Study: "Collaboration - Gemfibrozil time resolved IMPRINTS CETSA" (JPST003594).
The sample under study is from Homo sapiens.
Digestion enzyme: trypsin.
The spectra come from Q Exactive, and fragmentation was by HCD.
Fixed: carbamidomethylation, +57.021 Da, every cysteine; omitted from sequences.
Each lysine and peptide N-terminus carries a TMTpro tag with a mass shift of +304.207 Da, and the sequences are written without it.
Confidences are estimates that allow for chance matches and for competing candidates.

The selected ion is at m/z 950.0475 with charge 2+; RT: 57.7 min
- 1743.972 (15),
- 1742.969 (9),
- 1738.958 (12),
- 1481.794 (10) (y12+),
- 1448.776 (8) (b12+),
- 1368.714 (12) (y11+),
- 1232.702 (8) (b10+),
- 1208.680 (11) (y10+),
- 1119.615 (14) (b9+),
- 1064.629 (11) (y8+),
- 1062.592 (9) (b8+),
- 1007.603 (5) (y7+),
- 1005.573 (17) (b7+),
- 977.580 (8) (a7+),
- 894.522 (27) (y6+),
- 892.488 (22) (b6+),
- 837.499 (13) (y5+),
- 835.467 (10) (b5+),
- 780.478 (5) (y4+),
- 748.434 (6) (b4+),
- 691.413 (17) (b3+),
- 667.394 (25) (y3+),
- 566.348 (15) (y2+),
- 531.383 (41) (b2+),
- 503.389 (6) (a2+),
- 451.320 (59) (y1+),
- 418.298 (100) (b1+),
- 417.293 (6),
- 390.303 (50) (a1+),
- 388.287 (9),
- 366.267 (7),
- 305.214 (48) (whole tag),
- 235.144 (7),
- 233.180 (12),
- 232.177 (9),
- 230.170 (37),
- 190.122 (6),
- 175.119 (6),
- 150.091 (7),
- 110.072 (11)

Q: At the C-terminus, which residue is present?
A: Lysine, i.e. K.

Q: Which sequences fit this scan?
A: IICGSGLGGLTDK
Estimated confidence: 99%